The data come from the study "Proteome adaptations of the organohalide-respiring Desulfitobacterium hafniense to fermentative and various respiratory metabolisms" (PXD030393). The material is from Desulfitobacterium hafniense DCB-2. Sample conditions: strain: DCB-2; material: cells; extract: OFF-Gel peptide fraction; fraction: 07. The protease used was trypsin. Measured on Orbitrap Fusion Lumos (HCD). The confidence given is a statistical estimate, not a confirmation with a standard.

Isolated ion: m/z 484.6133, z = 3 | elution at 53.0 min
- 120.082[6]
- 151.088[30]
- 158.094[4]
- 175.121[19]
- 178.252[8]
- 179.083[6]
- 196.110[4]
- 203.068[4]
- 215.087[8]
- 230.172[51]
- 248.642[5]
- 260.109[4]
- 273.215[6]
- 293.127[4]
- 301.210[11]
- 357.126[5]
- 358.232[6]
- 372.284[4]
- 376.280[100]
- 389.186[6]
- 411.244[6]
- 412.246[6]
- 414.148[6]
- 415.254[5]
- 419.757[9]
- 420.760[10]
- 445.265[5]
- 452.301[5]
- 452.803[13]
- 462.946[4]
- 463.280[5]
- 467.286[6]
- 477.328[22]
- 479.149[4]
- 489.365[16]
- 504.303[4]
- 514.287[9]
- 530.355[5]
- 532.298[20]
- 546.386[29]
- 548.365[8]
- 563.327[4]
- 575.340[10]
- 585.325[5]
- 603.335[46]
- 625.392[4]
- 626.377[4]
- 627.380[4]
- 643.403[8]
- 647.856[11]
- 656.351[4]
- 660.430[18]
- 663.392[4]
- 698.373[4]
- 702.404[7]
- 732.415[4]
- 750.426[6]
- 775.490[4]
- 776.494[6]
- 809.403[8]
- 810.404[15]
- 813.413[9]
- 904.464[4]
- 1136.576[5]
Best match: (+229.16)-QSSAVSDATK(+229.16)
Match probability: 99%
Not ruled out: -
Mods: a TMT 6/10/11-plex tag on the N-terminus and a TMT 6/10/11-plex tag on K10 | Theoretical neutral mass: 1450.8033 Da | Precursor mass error: +10.1 ppm | Matched intensity: 46% | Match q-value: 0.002 | Taxon: Desulfitobacterium hafniense | Observed mass: 1450.818 Da | Residues the ladder does not order: none
Explained peaks: 230.172: whole tag, 358.232: b1, 376.280: y1, 445.265: b2, 477.328: y2, 504.303: a3, 514.287: b3-18, 530.355: y3-18, 532.298: b3, 548.365: y3, 575.340: a4, 585.325: b4-18, 603.335: b4, 663.392: y4, 702.404: b5, 732.415: y5-18, 750.426: y5, 904.464: b7